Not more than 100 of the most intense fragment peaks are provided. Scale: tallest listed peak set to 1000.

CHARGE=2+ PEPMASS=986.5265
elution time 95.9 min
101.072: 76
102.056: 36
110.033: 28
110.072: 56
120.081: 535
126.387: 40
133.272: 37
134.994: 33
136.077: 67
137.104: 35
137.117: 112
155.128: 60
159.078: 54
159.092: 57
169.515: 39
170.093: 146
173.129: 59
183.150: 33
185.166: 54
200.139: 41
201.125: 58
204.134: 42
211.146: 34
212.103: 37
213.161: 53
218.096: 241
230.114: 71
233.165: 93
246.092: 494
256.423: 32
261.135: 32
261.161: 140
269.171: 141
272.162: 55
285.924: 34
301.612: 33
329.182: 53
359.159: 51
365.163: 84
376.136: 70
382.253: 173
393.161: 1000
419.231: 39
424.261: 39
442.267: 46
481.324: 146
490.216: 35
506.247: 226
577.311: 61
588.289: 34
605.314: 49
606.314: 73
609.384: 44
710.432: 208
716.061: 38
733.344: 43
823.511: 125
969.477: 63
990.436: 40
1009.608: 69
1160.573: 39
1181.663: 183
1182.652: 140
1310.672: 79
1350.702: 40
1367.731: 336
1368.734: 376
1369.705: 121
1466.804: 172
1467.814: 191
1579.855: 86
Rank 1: NMFLVGEGDSVITQVLNK[Label:13C(6)15N(2)] - secure
Modifications: a heavy SILAC label on K18; Molecular formula: C80[13C]6H142N20[15N]2O28S; Share of listed intensity explained: 75%; Bond coverage: 13 of 17; Source protein: PC4 and SFRS1-interacting protein (PSIP1, O75475); Protein positions: 425-442; Stretches of unproven order: N1-M2, G6-E7, G8-D9, S10-V11
Matched peaks:
imm. Q: 101.072
imm. E: 102.056
imm. F: 120.081
y1-H2O: 137.117
y1: 155.128
internal-LV-CO: 185.166
internal-TQ-H2O: 212.103
internal-LV: 213.161
a2: 218.096
internal-TQ: 230.114
internal-FL-CO: 233.165
b2: 246.092
internal-FL: 261.161
y2: 269.171
internal-TQV: 329.182
internal-GDSV: 359.159
a3: 365.163
b3-NH3: 376.136
y3: 382.253
b3: 393.161
internal-VITQ: 442.267
y4: 481.324
b4: 506.247
b5-NH3: 588.289
b5: 605.314
y5: 609.384
y6: 710.432
y7: 823.511
y9: 1009.608
y11: 1181.663
y13-NH3: 1350.702
y13: 1367.731
y13 isotope: 1368.734
y14: 1466.804
y14 isotope: 1467.814

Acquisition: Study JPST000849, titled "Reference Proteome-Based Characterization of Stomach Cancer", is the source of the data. Organism(s): Homo sapiens. Experimental condition: strain: SNU-16; material: cells; health: stomach cancer; fraction: fraction 6. Enzyme used for proteolysis: trypsin. Acquired on Q Exactive with HCD.